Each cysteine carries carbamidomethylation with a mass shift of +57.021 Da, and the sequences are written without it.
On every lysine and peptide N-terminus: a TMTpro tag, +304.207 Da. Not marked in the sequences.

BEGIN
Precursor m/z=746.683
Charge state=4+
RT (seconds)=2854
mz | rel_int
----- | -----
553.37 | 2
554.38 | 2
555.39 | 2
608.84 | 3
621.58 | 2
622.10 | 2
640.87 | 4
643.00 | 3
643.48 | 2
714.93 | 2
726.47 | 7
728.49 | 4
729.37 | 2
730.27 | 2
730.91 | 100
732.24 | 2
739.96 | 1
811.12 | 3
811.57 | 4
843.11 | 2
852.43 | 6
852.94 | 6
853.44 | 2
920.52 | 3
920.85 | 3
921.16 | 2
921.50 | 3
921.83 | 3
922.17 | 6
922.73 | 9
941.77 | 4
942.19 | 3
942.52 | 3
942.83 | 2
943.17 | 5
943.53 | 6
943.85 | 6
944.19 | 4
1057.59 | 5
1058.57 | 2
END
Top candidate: TM[Oxidation]PPTKPQPPARPPPPVLPANR (0.90)
Mods: oxidation on M2; Formula: C123[13C]14H225N33[15N]4O34S; Calculated mass: 2982.7086 Da; Matched intensity: 46%; Backbone bonds with an ion: 1 of 21; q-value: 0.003; Species: Homo sapiens; Residues whose order the peaks leave open: T1-R12, P13-R22
Peak labels: y14-H2O++ 730.91; y10 1057.59; y10 isotope 1058.57

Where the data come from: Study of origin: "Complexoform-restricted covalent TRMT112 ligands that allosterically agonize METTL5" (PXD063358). The sample was sourced from Homo sapiens. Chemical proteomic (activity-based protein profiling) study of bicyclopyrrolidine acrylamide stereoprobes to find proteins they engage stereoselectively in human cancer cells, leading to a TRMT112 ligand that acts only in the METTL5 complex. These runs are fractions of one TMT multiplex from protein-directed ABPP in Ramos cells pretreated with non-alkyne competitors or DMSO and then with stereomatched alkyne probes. Proteolysis was carried out with trypsin. Frag. method: CID. The fragment scans are low resolution (about ±0.5 m/z).